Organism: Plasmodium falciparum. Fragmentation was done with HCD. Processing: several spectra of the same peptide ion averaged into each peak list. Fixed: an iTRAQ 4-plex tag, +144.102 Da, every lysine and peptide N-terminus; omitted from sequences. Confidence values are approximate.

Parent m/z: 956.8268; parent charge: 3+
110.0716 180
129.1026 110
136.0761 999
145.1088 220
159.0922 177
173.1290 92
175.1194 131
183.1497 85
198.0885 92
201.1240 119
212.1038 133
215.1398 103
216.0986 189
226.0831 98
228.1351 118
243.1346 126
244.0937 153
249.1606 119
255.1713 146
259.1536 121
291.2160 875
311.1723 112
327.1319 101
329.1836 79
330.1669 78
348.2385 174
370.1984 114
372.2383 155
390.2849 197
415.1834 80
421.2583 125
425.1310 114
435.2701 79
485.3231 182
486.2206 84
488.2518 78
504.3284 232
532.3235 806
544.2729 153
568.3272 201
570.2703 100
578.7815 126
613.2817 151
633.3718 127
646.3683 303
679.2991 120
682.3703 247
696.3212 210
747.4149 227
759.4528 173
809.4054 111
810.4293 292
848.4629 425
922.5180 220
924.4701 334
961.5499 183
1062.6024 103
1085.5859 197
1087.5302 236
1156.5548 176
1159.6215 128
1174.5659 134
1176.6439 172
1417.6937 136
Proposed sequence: YLFNQNYSLEYINTLTNENVK
Confidence in the match: very high
Calculated monoisotopic mass: 2867.4585 Da
Assignments: {"291.22": "y1", "390.28": "y2", "504.33": "y3", "633.37": "y4", "747.41": "y5", "848.46": "y6", "961.55": "y7", "1062.60": "y8", "1176.64": "y9", "421.26": "b2", "568.33": "b3", "682.37": "b4", "810.43": "b5", "924.47": "b6", "1087.53": "b7", "1174.57": "b8", "1159.62": "y9-NH3", "1156.55": "b8-H2O", "173.13": "internal SL-CO", "198.09": "internal NT-H2O", "201.12": "internal SL", "215.14": "internal TL", "216.10": "internal NT", "226.08": "internal NE-H2O", "228.14": "internal IN", "243.13": "internal LE", "244.09": "internal NE", "311.17": "internal INT-H2O", "329.18": "internal INT", "330.17": "internal SLE", "136.08": "imm. Y", "145.11": "tag ion"}